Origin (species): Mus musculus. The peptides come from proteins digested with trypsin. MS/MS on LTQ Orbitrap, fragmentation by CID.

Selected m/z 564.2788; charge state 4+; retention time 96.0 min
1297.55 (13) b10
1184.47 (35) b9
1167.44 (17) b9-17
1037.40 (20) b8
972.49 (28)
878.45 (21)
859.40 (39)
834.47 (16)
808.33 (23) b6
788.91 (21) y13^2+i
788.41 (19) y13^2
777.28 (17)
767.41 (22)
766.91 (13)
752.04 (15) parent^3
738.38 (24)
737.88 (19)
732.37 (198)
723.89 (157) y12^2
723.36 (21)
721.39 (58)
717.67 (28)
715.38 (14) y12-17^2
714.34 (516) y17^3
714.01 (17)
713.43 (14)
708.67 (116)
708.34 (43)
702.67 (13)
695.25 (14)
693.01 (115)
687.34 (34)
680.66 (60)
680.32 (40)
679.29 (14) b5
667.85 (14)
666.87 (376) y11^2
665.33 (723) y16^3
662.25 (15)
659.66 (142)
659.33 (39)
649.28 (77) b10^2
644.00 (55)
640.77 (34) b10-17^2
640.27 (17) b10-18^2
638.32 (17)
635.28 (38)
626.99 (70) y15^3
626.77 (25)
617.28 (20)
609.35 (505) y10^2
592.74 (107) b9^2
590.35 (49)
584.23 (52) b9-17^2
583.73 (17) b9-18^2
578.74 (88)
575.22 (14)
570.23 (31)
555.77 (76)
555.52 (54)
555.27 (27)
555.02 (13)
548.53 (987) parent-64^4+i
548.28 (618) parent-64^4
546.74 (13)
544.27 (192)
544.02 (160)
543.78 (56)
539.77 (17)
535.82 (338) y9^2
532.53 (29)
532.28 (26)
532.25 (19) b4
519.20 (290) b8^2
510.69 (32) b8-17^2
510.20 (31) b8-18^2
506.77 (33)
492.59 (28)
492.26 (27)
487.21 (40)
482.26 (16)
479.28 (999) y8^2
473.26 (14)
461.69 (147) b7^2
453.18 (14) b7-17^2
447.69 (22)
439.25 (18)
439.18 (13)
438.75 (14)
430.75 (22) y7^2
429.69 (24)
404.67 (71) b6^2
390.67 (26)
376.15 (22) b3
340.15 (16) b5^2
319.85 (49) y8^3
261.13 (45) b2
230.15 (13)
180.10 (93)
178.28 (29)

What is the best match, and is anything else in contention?
IM(+15.99)DRM(+15.99)ENDFLPSLELSRR - very high, 99%